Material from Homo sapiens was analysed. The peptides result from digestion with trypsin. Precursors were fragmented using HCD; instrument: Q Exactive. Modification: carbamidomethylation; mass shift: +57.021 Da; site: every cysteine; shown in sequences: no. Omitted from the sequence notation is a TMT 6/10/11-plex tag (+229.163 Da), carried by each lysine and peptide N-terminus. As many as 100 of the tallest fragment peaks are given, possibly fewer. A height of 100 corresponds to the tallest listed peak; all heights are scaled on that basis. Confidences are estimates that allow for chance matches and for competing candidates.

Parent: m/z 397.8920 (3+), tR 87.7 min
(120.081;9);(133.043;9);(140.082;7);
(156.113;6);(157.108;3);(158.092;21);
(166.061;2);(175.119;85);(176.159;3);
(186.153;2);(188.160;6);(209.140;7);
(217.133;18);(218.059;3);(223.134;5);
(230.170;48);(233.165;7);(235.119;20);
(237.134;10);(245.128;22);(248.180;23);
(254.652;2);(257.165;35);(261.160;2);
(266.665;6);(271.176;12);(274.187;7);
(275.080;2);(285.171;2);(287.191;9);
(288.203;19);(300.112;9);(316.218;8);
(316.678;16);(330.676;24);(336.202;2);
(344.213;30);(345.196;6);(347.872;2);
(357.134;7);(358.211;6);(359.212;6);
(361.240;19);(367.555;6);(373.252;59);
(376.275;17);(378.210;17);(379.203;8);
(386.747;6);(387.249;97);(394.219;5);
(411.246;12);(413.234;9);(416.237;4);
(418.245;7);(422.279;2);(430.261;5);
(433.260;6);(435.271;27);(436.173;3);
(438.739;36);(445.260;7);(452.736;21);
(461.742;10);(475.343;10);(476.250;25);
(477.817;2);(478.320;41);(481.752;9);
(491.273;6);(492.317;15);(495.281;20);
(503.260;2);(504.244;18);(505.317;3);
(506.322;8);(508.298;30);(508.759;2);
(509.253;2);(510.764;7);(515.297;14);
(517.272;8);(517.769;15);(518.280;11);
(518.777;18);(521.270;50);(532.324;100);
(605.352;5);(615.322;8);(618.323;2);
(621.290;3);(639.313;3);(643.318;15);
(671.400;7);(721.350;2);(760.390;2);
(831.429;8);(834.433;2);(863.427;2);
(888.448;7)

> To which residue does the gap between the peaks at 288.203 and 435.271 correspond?
Gap of 147.068 observed, consistent with residue mass 147.068 for phenylalanine (F).

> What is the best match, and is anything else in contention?
GGCRPFLR
Conf.: 99%

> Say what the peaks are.
120.081: F immonium
133.043: C(cam) immonium
157.108: y1-H2O
158.092: y1-NH3
175.119: y1
230.170: intact tag
266.665: y4^2+
271.176: y2-NH3
287.191: b1
288.203: y2
316.218: a2
330.676: b4^2+
336.202: y5-NH3^2+
344.213: b2
358.211: int. PFL
379.203: b5^2+
418.245: y3-NH3
435.271: y3
452.736: b6^2+
476.250: a3
504.244: b3
515.297: y4-NH3
532.324: y4
643.318: b4-NH3
671.400: y5-NH3
831.429: y6-NH3
888.448: y7-NH3

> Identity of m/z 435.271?
The annotation at m/z 435.271 is y3, which stands for the last 3 residues (FLR), charge 1+.

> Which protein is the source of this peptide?
Tensin-1 (TNS1, Q9HBL0), residues 326 to 333.

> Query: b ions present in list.
b1, b2, b3, b4, b5 and b6.